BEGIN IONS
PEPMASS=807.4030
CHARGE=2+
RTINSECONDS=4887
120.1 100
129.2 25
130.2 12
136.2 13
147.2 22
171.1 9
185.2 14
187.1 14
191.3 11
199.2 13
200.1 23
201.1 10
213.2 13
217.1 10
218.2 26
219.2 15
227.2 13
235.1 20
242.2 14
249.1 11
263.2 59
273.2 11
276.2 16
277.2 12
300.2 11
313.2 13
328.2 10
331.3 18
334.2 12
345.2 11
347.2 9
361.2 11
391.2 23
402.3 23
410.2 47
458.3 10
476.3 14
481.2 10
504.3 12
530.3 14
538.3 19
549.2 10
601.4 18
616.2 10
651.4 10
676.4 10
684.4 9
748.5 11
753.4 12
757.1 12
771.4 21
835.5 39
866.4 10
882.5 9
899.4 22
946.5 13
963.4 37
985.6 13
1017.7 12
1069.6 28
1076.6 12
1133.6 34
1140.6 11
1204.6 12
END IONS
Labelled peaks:
129.2	y1-H2O+
147.2	y1+
200.1	y2-H2O+
218.2	y2+
235.1	a2+
263.2	b2+
313.2	y3-H2O+
331.3	y3+
402.3	y4+
410.2	b3+
481.2	b4+
530.3	y5+
538.3	b5+
601.4	y6+
651.4	b6+
676.4	y13++
748.5	y7+
835.5	y8+
866.4	b8+
946.5	y9-NH3+
963.4	y9+
1076.6	y10+
1133.6	y11+
1204.6	y12+
Sequence: FDFAGLQSM[Oxidation]AQALAK
Chance of being right: 0.99
Close rivals: none in contention
PTMs: oxidation on M9
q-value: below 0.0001
Measured neutral mass: 1612.791 Da

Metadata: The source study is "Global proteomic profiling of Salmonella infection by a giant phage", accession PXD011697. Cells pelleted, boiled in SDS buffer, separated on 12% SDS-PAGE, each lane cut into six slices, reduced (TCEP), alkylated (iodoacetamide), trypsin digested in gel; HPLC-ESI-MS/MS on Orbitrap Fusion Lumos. Conditions of this sample: organism: Salmonella enterica serovar Typhimurium; material: cells; medium: M9CA medium with glucose. Proteins were subjected to digestion with trypsin. Data were collected on Orbitrap Fusion Lumos. Fragments were measured at unit resolution, so match them within 0.5 m/z.